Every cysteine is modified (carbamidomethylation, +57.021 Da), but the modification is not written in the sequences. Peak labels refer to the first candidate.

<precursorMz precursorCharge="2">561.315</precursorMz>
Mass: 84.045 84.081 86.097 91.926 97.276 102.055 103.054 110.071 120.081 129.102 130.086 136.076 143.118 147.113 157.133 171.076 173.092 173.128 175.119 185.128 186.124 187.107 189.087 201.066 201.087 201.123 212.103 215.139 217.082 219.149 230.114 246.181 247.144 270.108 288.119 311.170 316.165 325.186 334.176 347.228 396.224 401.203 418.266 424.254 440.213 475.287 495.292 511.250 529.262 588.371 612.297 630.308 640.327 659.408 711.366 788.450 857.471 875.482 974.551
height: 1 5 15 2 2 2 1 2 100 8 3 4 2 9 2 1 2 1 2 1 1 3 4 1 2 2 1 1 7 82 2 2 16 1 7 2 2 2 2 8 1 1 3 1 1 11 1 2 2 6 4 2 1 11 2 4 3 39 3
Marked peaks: 84.045 -> imm E-H2O; 84.081 -> imm K-NH3; 86.097 -> imm L/I; 102.055 -> imm E; 120.081 -> imm F; 129.102 -> y1-H2O; 130.086 -> y1-NH3; 147.113 -> y1; 157.133 -> internal AL-CO; 173.092 -> internal AT; 173.128 -> internal TV-CO; 185.128 -> internal AL; 187.107 -> internal VS; 189.087 -> internal SE-CO; 201.087 -> internal EA; 201.123 -> internal TV; 212.103 -> internal GAT-H2O; 217.082 -> internal SE; 219.149 -> a2; 230.114 -> internal GAT; 246.181 -> y2; 247.144 -> b2; 270.108 -> internal SEA-H2O; 288.119 -> internal SEA; 316.165 -> b3-H2O; 334.176 -> b3; 347.228 -> y3; 401.203 -> internal SEAL; 418.266 -> y4; 475.287 -> y5; 588.371 -> y6; 659.408 -> y7; 788.450 -> y8; 857.471 -> y9-H2O; 875.482 -> y9; 974.551 -> y10
Proposed sequence: FVSEALGATVK
Match confidence: 99%
Modifications: none
Calculated monoisotopic mass: 1120.6128 Da
Share of listed intensity explained: 90%
Cleavages seen: 10 of 10
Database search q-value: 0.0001
Protein: Copper amine oxidase-like domain-containing protein (Cthe_1827, A3DGG9)
Taxon: Acetivibrio thermocellus
Order taken from the database: none

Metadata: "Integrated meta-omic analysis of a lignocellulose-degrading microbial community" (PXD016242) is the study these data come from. Peptides were produced with trypsin as the protease. How were the spectra acquired? On Q Exactive, using HCD.